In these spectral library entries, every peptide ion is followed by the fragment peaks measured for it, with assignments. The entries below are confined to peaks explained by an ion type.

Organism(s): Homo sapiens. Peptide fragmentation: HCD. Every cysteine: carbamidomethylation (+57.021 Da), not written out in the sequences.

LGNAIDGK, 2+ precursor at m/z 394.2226
129.103  38 "y1-H2O"
130.087  11 "y1-NH3"
143.119  49 "a2"
147.114  18 "y1"
171.114  39 "b2"
186.125  7 "y2-H2O"
187.109  16 "y2-NH3"
204.136  40 "y2"
243.111  22 "int. GNA"
257.163  2 "a3"
285.158  12 "b3"
299.173  4 "int. NAI"
301.152  8 "y3-H2O"
319.163  38 "y3"
328.198  11 "a4"
339.167  4 "b4-NH3"
356.193  15 "b4"
432.243  18 "y4"
485.277  2 "y5-H2O"
503.292  45 "y5"
600.303  8 "y6-NH3"
617.324  30 "y6"
657.324  22 "y7-NH3"
674.344  100 "y7"
Estimated probability: 0.99

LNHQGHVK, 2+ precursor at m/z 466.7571
110.072  98 "imm(H)"
129.102  100 "y1-H2O"
130.086  64 "y1-NH3"
147.113  80 "y1"
195.087  24 "int. GH"
209.140  7 "int. HV-CO"
211.108  36 "b2-NH3"
228.134  21 "b2"
228.171  7 "y2-H2O"
237.135  20 "int. HV"
246.181  39 "y2"
252.109  26 "int. NH"
266.124  26 "int. HQ"
294.156  21 "int. GHV"
323.145  26 "int. HQG"
344.168  13 "b6^2"
344.677  4 "y6-NH3^2"
347.181  21 "b3-H2O"
348.167  20 "b3-NH3"
353.193  79 "y6^2"
365.192  28 "b3"
383.239  18 "y3"
401.702  26 "y7-NH3^2"
410.215  25 "y7^2"
422.214  16 "int. QGHV"
440.263  55 "y4"
458.249  25 "prec-NH3^2"
460.206  39 "int. HQGH"
476.228  17 "b4-NH3"
493.250  6 "b4"
533.250  6 "b5-NH3"
551.296  45 "y5-NH3"
568.321  32 "y5"
659.342  11 "a6"
670.305  27 "b6-NH3"
687.332  30 "b6"
705.379  57 "y6"
769.373  5 "b7-NH3"
786.395  7 "b7"
819.426  7 "y7"
Estimated probability: 0.99

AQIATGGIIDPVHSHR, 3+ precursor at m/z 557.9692
101.072  6 "imm(Q)"
110.072  17 "imm(H)"
112.087  2 "imm(R-NH3)"
143.118  6 "int. GI-CO"
145.098  4 "int. AT-CO"
155.081  8 "int. AT-H2O"
157.134  4 "int. IA-CO"
159.077  3 "int. TG"
171.113  2 "int. GI"
172.108  5 "a2"
173.093  4 "int. AT"
175.119  27 "y1"
183.077  31 "b2-NH3"
185.129  7 "int. IA"
197.129  5 "int. PV"
200.103  100 "b2"
201.124  5 "int. ID-CO"
216.098  11 "int. TGG"
228.135  7 "int. GGI"
229.119  4 "int. ID"
268.639  4 "y4^2"
287.135  9 "int. ATGG"
296.161  2 "b3-NH3"
312.177  9 "y2"
313.187  16 "b3"
329.182  12 "int. TGGI"
341.219  2 "int. GGII"
357.694  2 "y6-H2O^2"
366.699  25 "y6^2"
384.224  2 "b4"
399.210  15 "y3"
424.214  7 "y7^2"
480.754  12 "y8^2"
536.269  15 "y4"
565.808  7 "y10^2"
594.318  18 "y11^2"
635.339  5 "y5"
644.841  17 "y12^2"
671.354  6 "y13-H2O^2"
680.361  18 "y13^2"
714.375  2 "y6-H2O"
715.365  4 "y6-NH3"
727.898  2 "y14-H2O^2"
732.390  88 "y6"
736.901  13 "y14^2"
847.417  34 "y7"
960.501  31 "y8"
1073.586  2 "y9"
1130.603  4 "y10"
1187.624  7 "y11"
Estimated probability: 0.99